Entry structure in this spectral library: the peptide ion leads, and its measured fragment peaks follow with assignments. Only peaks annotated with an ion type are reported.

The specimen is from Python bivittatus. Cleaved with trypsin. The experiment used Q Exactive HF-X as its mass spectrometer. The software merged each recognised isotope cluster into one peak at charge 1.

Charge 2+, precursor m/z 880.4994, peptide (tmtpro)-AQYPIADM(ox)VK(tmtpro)
305.21 32 tag ion
348.26 21 a1
376.25 61 b1
451.32 71 y1
476.32 13 a2
504.31 88 b2
550.39 18 y2
633.43 41 y3-CH4SO
639.38 45 a3
667.37 100 b3
697.42 18 y3
748.45 18 y4-CH4SO
812.45 10 y4
819.49 27 y5-CH4SO
849.52 11 a5
877.51 33 b5
883.49 17 y5
948.55 16 b6
1029.63 84 y7-CH4SO
1063.57 41 b7
1093.62 42 y7
1192.69 22 y8-CH4SO
1759.99 94 parent
Confidence: high

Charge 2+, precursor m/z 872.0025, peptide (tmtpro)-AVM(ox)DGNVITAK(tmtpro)
305.21 16 tag ion
348.26 9 a1
376.25 40 b1
447.33 27 a2
451.32 46 y1
475.32 32 b2
522.36 29 y2
558.36 7 b3-CH4SO
622.36 6 b3
623.40 52 y3
673.38 24 b4-CH4SO
736.49 30 y4
737.38 17 b4
835.56 9 y5
844.45 16 b6-CH4SO
908.45 13 b6
943.52 23 b7-CH4SO
1006.62 32 y7
1007.52 20 b7
1056.60 21 b8-CH4SO
1120.60 12 b8
1157.65 9 b9-CH4SO
1204.69 14 y9-CH4SO
1228.69 7 b10-CH4SO
1303.76 8 y10-CH4SO
1743.00 100 parent
Confidence: high

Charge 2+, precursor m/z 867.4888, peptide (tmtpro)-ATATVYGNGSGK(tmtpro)
305.21 20 tag ion
348.26 11 a1
376.25 18 b1
451.32 14 y1
477.30 12 b2
508.34 12 y2
548.34 12 b3
595.37 7 y3
631.37 7 b4-H2O
649.38 28 b4
652.39 13 y4
730.44 11 b5-H2O
748.45 17 b5
823.46 19 y6
858.98 10 parent-NH3^2+
911.52 16 b6
968.53 7 b7
986.52 39 y7
1082.58 8 b8
1085.59 8 y8
1186.63 7 y9
1358.72 7 y11
1733.97 100 parent
Confidence: high